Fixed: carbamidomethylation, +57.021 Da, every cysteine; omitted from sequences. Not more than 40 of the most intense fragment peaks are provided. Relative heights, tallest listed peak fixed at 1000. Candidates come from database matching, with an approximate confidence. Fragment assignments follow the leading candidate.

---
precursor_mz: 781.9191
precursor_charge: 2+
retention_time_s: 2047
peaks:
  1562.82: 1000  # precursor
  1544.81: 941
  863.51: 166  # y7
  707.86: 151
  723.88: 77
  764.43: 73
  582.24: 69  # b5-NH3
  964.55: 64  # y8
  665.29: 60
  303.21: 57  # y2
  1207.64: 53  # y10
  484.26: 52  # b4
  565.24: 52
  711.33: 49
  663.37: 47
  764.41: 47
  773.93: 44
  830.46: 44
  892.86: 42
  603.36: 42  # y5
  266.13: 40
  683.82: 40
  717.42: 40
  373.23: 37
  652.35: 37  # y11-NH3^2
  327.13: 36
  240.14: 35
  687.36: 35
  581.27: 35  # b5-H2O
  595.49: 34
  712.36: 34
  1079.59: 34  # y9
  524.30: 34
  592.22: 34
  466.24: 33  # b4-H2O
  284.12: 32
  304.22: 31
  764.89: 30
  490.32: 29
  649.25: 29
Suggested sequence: QNLQDTFLNSVRK
Estimated probability: 0.99
Mods: none | Molecular formula: C67H111N21O22 | Bonds covered: 6 of 12 | Protein's organism: Caulobacter vibrioides | Measured neutral mass: 1561.824 Da | Residues the ladder does not order: Q1-L3, F7-L8, N9-V11, R12-K13

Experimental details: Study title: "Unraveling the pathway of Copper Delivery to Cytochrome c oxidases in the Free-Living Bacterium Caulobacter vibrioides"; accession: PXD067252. The biological material was derived from Caulobacter vibrioides NA1000. The sample was digested using trypsin. Instrument: timsTOF Pro.